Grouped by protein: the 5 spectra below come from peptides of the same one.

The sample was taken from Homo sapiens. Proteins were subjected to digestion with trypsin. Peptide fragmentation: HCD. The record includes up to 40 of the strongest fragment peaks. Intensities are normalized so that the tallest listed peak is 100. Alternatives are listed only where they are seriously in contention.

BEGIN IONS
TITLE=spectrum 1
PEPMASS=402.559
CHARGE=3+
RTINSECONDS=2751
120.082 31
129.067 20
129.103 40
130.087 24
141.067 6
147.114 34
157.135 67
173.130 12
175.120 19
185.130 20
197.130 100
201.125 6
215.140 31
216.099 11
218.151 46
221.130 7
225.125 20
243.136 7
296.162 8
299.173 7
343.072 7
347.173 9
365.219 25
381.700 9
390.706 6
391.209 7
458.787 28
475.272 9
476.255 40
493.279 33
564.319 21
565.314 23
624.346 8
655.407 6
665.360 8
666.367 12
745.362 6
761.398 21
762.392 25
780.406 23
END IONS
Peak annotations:
- y1, 147.114
- y2, 218.151
- y3, 365.219
- y4, 493.279
- y5, 564.319
- y6, 665.360
- b2, 243.136
- y1-H2O, 129.103
- y1-NH3, 130.087
- y2-NH3, 201.125
- y4-H2O, 475.272
- y4-NH3, 476.255
- y7-H2O, 761.398
- y7-NH3, 762.392
- y7-NH3++, 381.700
- b2-H2O, 225.125
- b3-H2O, 296.162
- b6-H2O, 624.346
- a2, 215.140
- int(LA-CO), 157.135
- int(LA), 185.130
- int(NT), 216.099
- int(ALN), 299.173
- int(AQF), 347.173
- Imm-F, 120.082
Possible peptides:
#1 ELALNTAQFAK, 0.99

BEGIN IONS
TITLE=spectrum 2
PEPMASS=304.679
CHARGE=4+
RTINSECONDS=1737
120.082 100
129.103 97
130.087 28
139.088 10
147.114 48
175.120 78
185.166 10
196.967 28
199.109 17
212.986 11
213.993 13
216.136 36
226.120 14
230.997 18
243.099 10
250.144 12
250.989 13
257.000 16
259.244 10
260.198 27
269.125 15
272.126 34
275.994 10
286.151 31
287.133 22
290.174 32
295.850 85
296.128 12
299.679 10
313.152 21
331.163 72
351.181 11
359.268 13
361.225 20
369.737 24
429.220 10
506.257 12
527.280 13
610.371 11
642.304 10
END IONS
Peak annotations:
- y1, 147.114
- y2, 260.198
- y3, 359.268
- y5, 610.371
- y6++, 369.737
- y7+++, 295.850
- b2, 216.136
- b3, 331.163
- b7++, 429.220
- y1-H2O, 129.103
- y1-NH3, 130.087
- y6-NH3++, 361.225
- b2-NH3, 199.109
- b3-H2O, 313.152
- int(NHV), 351.181
- Imm-F, 120.082
Possible peptides:
#1 SKDFKNHVIK, 0.99

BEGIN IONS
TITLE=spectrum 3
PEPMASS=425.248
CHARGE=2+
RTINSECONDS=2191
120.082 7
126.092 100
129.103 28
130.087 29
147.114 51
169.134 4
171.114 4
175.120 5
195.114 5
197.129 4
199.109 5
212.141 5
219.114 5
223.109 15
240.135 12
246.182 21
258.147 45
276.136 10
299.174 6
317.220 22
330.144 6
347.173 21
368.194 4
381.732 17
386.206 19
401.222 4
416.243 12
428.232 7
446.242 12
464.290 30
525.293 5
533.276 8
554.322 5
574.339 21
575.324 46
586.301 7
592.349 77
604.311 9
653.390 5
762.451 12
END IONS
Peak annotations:
- y1, 147.114
- y2, 246.182
- y3, 317.220
- y4, 464.290
- y5, 592.349
- b2, 258.147
- b3, 386.206
- b4, 533.276
- b5, 604.311
- y1-H2O, 129.103
- y1-NH3, 130.087
- y5-NH3, 575.324
- b2-H2O, 240.135
- b3-H2O, 368.194
- b5-H2O, 586.301
- precursor-H2O++, 416.243
- int(AV), 171.114
- int(FA), 219.114
- int(QF), 276.136
- int(QFA), 347.173
- int(QFAV), 446.242
- Imm-F, 120.082
Possible peptides:
#1 (ac)-SKQFAVK, 0.99

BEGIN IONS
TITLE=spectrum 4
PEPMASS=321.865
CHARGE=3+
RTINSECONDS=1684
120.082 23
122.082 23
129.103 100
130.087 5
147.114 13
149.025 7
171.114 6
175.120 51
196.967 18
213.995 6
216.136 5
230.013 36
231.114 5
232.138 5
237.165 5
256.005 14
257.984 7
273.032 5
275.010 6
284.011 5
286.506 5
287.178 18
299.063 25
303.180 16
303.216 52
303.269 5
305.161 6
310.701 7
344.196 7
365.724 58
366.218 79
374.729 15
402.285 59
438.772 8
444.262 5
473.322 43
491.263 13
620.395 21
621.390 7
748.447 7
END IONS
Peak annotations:
- y1, 175.120
- y2, 303.216
- y3, 402.285
- y4, 473.322
- y4++, 237.165
- y5, 620.395
- y5++, 310.701
- y6, 748.447
- y6++, 374.729
- y7++, 438.772
- b2, 216.136
- b3, 344.196
- b4, 491.263
- y6-NH3++, 366.218
- int(AV), 171.114
- Imm-F, 120.082
Possible peptides:
#1 SKQFAVKR, 0.99

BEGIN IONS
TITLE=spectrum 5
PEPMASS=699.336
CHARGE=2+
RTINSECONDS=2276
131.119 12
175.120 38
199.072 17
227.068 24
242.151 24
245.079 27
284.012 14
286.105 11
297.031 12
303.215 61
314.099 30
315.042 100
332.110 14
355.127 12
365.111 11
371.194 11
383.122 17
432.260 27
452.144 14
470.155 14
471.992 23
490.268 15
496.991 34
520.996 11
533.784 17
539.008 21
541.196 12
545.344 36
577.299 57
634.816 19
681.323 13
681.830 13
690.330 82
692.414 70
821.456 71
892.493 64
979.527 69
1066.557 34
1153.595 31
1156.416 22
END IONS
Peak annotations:
- y1, 175.120
- y2, 303.215
- y3, 432.260
- y4, 545.344
- y5, 692.414
- y6, 821.456
- y7, 892.493
- y8, 979.527
- y8++, 490.268
- y9, 1066.557
- y9++, 533.784
- y10, 1153.595
- y10++, 577.299
- y11++, 634.816
- b2, 245.079
- b3, 332.110
- b2-H2O, 227.068
- b3-H2O, 314.099
- precursor-H2O++, 690.330
Possible peptides:
#1 EDSSSAEFLEKR, 0.99

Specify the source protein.
Sorting nexin-1 (SNX1, Q13596).

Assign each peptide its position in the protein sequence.
SKQFAVK (178-184), SKQFAVKR (178-185), EDSSSAEFLEKR (227-238), ELALNTAQFAK (339-349), SKDFKNHVIK (486-495).

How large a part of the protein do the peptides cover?
They account for 41 of the protein's 522 residues (8%).